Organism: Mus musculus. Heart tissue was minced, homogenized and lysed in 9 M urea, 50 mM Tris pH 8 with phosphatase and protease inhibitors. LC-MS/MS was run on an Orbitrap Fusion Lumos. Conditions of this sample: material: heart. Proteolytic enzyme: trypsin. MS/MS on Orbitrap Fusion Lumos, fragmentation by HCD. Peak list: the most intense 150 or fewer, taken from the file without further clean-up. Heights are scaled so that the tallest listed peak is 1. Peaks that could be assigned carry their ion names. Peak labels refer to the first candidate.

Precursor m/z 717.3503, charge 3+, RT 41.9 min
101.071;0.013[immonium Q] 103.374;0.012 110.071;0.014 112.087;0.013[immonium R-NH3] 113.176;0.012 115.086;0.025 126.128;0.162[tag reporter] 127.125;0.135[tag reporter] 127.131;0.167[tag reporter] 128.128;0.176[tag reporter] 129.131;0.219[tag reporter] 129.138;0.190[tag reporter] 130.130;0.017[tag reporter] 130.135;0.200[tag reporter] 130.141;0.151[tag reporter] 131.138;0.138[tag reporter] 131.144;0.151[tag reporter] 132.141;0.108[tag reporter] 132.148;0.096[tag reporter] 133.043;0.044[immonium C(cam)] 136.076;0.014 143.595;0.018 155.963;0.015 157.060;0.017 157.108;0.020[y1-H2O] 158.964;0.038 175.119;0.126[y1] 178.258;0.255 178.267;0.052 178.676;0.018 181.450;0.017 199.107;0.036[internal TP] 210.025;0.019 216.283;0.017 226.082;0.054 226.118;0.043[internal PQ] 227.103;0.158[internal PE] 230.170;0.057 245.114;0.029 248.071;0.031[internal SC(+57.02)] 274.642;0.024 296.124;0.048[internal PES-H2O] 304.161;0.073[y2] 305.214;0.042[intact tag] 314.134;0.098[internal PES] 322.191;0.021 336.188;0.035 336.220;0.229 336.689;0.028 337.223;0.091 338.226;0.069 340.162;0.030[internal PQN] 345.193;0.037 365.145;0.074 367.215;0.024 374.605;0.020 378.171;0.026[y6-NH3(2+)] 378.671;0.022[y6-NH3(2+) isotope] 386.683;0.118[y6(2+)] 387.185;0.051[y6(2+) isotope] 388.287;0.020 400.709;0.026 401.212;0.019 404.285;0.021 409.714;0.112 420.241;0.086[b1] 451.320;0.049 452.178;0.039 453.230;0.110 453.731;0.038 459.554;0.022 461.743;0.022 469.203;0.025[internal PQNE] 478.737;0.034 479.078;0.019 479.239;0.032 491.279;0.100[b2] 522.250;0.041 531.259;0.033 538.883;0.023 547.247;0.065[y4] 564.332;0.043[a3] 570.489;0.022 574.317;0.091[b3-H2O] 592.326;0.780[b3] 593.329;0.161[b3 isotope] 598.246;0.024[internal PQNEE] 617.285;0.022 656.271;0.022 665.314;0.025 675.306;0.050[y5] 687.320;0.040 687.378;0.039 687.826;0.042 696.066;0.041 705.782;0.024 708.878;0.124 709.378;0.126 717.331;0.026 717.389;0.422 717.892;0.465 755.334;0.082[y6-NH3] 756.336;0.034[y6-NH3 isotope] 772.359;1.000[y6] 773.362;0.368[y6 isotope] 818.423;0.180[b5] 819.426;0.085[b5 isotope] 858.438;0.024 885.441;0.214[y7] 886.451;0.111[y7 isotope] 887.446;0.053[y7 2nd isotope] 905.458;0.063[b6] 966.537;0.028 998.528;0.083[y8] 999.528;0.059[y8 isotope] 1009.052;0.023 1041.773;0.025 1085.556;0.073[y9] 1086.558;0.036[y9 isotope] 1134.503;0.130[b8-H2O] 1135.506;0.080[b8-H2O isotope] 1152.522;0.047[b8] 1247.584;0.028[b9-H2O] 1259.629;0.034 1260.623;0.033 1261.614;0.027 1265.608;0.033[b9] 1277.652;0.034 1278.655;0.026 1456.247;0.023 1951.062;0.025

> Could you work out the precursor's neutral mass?
The calculation (m/z − 1.00728) × 3 returns 2149.029 Da.

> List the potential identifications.
- (+304.21)-DATPESC(+57.02)SLLPQNEER 0.99